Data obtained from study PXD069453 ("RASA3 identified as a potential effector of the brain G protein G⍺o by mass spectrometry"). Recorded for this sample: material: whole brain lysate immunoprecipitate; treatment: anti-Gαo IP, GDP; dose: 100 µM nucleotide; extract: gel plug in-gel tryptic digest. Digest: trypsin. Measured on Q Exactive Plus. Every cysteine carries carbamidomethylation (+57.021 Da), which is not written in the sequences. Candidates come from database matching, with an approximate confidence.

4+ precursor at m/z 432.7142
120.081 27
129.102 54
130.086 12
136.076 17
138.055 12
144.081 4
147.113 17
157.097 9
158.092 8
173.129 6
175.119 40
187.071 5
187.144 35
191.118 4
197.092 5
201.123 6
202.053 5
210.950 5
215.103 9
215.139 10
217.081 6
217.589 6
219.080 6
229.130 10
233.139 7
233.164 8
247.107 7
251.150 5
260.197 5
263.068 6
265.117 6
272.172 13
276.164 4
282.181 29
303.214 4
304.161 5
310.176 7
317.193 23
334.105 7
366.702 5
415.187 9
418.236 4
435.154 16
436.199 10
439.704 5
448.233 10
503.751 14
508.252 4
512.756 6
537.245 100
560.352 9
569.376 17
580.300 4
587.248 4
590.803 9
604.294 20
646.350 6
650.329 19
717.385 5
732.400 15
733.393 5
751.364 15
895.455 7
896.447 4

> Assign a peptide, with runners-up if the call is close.
AM[+15.9949]DTLGVEYGDKERK
Certainty: 0.99
Lower-ranked matches: none found

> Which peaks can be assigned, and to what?
129.102  y1-H2O
130.086  y1-NH3
136.076  Y immonium
147.113  y1
219.080  b2
303.214  y2
334.105  b3
366.702  y6++
435.154  b4
448.233  y7++
503.751  y8-H2O++
512.756  y8++
560.352  y4
587.248  b6-H2O
590.803  y10++
732.400  y6
895.455  y7

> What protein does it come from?
Guanine nucleotide-binding protein G(o) subunit alpha (Gnao1, P18872), residues 87 to 101.